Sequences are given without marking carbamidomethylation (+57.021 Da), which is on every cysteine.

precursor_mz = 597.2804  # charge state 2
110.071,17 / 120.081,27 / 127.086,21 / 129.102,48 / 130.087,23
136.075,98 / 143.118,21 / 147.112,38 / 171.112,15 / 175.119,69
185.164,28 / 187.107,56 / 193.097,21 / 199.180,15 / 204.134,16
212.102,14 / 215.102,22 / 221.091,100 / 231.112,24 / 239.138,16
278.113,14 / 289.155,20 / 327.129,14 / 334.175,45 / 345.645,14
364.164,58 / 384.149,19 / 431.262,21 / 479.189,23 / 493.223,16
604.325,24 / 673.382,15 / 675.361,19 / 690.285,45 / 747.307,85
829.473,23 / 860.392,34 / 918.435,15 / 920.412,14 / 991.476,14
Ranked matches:
1) YGLLGPNDCGK, high, 90%
Modified residues: only the fixed ones
Elemental formula: C51H80N14O17S
Calculated monoisotopic mass: 1192.5547 Da
Precursor mass error: -7.0 ppm
Source protein: ABC transporter domain-containing protein (PHATRDRAFT_27838, B7G0T6)
Residues: 438-448
Taxon: Phaeodactylum tricornutum
Stretches of unproven order: Y1-G2, P6-N7
Annotated peaks:
110.071,17 ? / 120.081,27 ? / 127.086,21 ? / 129.102,48 y1-H2O / 130.087,23 y1-NH3
136.075,98 immonium Y / 143.118,21 GL-CO internal / 147.112,38 y1 / 171.112,15 GL internal / 175.119,69 ?
185.164,28 ? / 187.107,56 y2-NH3 / 193.097,21 a2 / 199.180,15 ? / 204.134,16 y2
212.102,14 PN internal / 215.102,22 ? / 221.091,100 b2 / 231.112,24 ? / 239.138,16 ?
278.113,14 ? / 289.155,20 ? / 327.129,14 PND internal / 334.175,45 b3 / 345.645,14 y6++
364.164,58 y3 / 384.149,19 GPND internal / 431.262,21 ? / 479.189,23 y4 / 493.223,16 ?
604.325,24 ? / 673.382,15 ? / 675.361,19 ? / 690.285,45 y6 / 747.307,85 y7
829.473,23 ? / 860.392,34 y8 / 918.435,15 ? / 920.412,14 ? / 991.476,14 ?

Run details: Taxon: Phaeodactylum tricornutum. Experimental condition: strain: Pt1 CCMP2561; material: cells; time: 7 days. Digestion was done with trypsin. Instrument: Q Exactive HF (fragmentation by HCD).